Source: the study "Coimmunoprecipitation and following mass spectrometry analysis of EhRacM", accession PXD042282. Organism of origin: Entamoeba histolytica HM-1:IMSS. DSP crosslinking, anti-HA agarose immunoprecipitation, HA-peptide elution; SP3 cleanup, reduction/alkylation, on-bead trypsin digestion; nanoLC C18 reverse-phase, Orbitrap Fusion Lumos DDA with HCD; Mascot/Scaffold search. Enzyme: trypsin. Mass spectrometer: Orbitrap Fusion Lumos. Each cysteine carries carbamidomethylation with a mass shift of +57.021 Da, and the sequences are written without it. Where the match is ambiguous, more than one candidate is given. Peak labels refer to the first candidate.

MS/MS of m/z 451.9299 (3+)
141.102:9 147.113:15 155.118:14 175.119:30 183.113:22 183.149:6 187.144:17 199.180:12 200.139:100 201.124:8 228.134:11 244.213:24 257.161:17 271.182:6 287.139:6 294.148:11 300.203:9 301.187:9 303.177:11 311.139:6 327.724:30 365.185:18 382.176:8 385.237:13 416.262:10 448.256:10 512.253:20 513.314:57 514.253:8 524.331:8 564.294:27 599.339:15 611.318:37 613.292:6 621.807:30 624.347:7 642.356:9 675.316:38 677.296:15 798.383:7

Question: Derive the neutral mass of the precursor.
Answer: 1352.768 Da, found by subtracting 1.00728 from the m/z and multiplying the difference by 3.

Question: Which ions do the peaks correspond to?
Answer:
513.314	y4
175.119	y1
257.161	y4++
599.339	b5
303.177	y2
416.262	y3
642.356	y5
624.347	y5-H2O

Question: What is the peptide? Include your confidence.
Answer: IKEEVIEPIQR
Certainty: 0.99

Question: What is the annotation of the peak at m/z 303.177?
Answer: Assignment for m/z 303.177: y2, i.e. the last 2 residues (QR), charge 1+.

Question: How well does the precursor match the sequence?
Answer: Since the calculated m/z is 451.9294, the error works out to +1.1 ppm.

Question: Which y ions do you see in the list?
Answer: y1, y2, y3, y4 and y5.

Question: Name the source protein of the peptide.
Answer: BAR/SH3 domain containing protein (EHI_091530, C4M9E1), residues 98 to 108.